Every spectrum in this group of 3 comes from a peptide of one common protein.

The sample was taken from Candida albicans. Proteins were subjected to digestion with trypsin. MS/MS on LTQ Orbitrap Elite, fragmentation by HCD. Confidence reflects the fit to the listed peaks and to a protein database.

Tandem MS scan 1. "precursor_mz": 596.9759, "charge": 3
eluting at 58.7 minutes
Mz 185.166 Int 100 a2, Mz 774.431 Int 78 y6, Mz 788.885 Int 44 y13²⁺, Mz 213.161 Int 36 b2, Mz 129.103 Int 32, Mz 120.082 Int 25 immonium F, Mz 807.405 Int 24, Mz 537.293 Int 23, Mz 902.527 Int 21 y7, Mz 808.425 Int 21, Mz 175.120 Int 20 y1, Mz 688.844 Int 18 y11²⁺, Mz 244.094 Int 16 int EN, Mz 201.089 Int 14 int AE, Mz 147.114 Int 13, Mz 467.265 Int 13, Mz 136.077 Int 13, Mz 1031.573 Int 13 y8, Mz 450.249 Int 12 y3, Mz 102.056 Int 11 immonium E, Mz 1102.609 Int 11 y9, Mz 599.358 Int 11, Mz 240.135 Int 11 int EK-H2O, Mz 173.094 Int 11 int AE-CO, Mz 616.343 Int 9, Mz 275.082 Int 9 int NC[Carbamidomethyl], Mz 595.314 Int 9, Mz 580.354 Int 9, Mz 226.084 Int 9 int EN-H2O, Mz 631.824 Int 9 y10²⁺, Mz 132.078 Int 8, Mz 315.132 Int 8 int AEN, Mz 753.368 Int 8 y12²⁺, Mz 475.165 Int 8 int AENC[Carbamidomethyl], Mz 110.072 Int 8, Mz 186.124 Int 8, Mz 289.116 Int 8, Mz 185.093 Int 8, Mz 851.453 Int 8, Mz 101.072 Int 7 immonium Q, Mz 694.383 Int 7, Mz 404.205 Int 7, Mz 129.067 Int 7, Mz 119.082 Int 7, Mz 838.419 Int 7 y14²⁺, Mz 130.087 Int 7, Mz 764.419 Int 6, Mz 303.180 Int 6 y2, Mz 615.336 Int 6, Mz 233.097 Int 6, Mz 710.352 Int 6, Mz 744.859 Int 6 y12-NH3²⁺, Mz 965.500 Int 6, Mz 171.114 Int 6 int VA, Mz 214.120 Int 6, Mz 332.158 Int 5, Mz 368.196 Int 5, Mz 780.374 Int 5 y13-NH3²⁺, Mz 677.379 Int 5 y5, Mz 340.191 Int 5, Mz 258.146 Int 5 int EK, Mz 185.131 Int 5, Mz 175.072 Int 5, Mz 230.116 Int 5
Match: LVAENC[Carbamidomethyl]AEKPNIFQR
Estimated probability: 0.99

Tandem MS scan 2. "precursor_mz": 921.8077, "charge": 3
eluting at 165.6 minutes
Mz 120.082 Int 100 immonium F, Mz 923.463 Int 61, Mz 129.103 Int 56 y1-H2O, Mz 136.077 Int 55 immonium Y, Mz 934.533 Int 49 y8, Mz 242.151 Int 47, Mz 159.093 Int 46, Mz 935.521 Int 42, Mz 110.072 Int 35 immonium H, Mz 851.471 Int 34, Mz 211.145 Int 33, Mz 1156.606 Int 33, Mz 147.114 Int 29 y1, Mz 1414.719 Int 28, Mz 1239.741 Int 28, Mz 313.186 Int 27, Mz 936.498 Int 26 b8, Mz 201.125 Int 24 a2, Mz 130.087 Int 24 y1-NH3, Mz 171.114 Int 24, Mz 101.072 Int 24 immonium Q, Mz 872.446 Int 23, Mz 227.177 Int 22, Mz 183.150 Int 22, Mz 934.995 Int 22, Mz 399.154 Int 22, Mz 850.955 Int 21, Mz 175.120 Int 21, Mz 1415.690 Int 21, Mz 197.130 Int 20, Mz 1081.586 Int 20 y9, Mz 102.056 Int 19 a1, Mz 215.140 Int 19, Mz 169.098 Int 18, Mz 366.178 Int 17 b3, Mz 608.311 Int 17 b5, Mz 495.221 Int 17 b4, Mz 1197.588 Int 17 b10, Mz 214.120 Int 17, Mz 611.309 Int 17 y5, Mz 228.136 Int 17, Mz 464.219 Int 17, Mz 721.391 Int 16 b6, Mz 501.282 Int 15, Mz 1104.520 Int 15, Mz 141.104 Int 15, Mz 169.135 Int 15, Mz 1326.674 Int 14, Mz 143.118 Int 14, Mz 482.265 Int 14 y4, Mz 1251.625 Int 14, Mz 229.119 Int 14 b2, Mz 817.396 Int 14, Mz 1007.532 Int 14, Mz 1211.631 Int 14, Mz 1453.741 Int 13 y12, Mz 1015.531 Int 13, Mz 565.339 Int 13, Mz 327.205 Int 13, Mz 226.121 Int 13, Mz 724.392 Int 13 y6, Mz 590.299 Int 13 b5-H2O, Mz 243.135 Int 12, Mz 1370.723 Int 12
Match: EVHELLTNFNLQDEFPLLEATYK
Estimated probability: 0.99

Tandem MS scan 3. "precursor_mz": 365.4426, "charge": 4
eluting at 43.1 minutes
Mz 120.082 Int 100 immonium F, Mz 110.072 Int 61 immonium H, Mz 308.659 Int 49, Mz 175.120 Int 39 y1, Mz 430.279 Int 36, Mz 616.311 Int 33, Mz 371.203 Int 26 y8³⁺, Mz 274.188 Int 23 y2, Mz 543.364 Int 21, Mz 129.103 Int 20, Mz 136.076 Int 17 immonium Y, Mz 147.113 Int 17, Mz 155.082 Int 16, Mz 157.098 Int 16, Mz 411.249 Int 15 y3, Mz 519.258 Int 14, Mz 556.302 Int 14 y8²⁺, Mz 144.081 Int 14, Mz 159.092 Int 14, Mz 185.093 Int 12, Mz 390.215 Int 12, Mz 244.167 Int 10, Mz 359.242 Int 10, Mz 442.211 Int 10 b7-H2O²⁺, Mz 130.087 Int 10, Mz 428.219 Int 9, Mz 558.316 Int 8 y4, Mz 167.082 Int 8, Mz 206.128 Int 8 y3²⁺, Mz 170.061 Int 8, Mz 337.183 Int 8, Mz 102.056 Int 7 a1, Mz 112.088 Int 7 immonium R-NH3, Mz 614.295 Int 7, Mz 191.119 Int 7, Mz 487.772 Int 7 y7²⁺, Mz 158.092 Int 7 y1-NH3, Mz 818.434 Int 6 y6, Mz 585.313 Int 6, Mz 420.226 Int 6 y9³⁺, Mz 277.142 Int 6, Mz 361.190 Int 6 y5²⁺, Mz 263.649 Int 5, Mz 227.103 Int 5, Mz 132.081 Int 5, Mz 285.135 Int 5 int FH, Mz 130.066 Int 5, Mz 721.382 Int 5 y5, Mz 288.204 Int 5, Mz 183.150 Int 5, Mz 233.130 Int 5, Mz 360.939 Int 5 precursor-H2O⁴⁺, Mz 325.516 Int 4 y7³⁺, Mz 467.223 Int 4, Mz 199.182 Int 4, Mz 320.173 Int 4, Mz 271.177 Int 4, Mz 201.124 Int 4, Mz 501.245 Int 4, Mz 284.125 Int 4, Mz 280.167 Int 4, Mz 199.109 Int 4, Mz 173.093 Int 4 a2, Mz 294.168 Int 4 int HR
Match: EAFHRPYFHVR
Estimated probability: 0.99

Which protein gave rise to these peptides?
Glycerol-3-phosphate dehydrogenase [NAD(+)] 2 (GPD2, Q59W33).

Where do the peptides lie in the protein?
LVAENCAEKPNIFQR (29-43), EAFHRPYFHVR (197-207), EVHELLTNFNLQDEFPLLEATYK (330-352).

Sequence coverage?
Of 371 residues, they cover 49 (13%).